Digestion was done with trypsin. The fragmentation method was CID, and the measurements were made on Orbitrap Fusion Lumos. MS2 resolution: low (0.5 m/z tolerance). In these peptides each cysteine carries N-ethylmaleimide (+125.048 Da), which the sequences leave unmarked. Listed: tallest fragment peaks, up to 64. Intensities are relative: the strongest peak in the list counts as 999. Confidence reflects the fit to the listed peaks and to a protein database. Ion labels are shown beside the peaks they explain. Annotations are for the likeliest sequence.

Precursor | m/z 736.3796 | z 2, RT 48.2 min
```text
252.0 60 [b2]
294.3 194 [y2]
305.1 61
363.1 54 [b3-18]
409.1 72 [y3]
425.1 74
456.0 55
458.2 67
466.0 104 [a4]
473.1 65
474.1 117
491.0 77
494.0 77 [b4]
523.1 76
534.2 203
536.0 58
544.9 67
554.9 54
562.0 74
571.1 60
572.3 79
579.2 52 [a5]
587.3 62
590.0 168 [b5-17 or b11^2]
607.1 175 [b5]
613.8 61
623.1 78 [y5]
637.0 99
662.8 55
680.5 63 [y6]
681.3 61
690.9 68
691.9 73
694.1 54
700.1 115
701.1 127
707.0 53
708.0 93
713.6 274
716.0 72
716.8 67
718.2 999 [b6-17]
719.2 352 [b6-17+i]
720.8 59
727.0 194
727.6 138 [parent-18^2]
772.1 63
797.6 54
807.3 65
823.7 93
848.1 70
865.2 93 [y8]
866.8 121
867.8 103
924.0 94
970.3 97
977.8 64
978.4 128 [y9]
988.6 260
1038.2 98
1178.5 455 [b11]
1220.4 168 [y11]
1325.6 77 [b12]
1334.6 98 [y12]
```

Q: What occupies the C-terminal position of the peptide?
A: Lysine (K).

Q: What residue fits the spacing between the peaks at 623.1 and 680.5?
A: Taking the difference yields 57.4, in agreement with glycine (G), residue mass 57.0.

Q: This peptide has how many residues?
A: 13 amino acid residues.

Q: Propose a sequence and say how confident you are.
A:
1. HNELLQGGTIDFK, probability 99%